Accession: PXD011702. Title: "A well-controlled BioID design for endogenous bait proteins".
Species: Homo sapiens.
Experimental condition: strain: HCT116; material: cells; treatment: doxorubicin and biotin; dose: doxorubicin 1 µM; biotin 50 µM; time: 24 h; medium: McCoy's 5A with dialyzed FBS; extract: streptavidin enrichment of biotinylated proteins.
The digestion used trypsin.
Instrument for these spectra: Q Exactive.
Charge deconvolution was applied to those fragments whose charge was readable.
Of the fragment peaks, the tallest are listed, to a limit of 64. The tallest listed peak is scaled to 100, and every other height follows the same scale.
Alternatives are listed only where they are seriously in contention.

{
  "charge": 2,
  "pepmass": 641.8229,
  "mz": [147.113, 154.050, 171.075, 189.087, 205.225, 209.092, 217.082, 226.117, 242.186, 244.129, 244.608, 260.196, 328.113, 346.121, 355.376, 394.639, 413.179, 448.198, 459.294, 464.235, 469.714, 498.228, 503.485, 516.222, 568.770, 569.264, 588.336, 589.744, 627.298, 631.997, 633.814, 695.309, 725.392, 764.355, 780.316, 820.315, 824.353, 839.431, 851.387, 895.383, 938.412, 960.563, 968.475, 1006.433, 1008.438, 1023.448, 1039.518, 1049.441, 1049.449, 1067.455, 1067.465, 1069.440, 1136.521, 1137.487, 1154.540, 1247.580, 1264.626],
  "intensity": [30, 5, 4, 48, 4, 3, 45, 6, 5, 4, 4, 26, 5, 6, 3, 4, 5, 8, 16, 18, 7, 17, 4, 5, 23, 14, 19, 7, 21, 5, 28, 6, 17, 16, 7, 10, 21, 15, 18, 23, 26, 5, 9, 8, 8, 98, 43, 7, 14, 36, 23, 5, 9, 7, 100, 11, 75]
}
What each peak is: y1 +K = 147.113; y2 +L = 260.196; y4 +AQ = 459.294; y5 +E = 588.336; y6 +H = 725.392; y7 +N = 839.431; y8 +E = 968.475; y9 +A = 1039.518; y10 +D = 1154.540; b2 +KD = 244.129; b6 = 695.309; b7 +E = 824.353; b8 +A = 895.383; b8(2+) = 448.198; b9 +Q = 1023.448; b10 +L = 1136.521; b10(2+) = 568.770; y2-18 = 242.186; y10-17(2+) = 569.264; b2-18 = 226.117; b9-17 = 1006.433
Leading candidate: KDAENHEAQLK
Confidence: very strong
Precursor error: -0.1 ppm
Explained intensity: 49%
Species: Homo sapiens
Neutral mass: 1281.631 Da
Order taken from the database: none